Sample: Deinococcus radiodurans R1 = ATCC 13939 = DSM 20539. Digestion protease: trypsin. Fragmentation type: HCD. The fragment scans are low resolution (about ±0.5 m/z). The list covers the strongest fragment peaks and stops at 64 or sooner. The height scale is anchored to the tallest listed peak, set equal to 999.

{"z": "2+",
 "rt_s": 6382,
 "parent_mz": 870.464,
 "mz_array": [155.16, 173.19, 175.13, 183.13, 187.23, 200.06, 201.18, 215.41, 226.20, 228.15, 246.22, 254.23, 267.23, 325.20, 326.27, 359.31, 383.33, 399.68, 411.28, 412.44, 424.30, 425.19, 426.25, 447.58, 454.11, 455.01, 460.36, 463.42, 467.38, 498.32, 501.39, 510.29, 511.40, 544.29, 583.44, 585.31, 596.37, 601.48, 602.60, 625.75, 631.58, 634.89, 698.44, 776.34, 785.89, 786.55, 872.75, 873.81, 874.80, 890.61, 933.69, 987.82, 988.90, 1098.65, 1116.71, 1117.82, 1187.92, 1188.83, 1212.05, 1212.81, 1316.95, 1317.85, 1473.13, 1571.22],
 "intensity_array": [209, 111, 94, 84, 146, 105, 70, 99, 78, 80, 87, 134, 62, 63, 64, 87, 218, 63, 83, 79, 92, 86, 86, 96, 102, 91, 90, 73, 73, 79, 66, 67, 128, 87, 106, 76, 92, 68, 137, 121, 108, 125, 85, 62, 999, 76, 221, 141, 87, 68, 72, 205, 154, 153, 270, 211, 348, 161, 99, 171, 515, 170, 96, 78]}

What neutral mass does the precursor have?
With 1.00728 as the proton mass, (m/z − 1.00728) × 2 = 1738.913 Da.

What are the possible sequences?
* GLPGVEAEDSALELLAR | confident

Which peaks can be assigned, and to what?
785.89 = y7 or y15^2+; 1316.95 = y12; 1187.92 = y11; 1116.71 = y10; 872.75 = y8; 1117.82 = y10 isotope; 987.82 = y9; 1317.85 = y12 isotope; 1188.83 = y11 isotope; 988.90 = y9 isotope; 873.81 = y8 isotope; 1473.13 = y14; 175.13 = y1; 424.30 = b5; 359.31 = y3; 246.22 = y2; 601.48 = y5; 325.20 = b4

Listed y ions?
y1, y2, y3, y5, y8, y9, y10, y11, y12 and y14.

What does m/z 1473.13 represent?
The peak at m/z 1473.13 is y14: the last 14 residues (GVEAEDSALELLAR), charge 1+.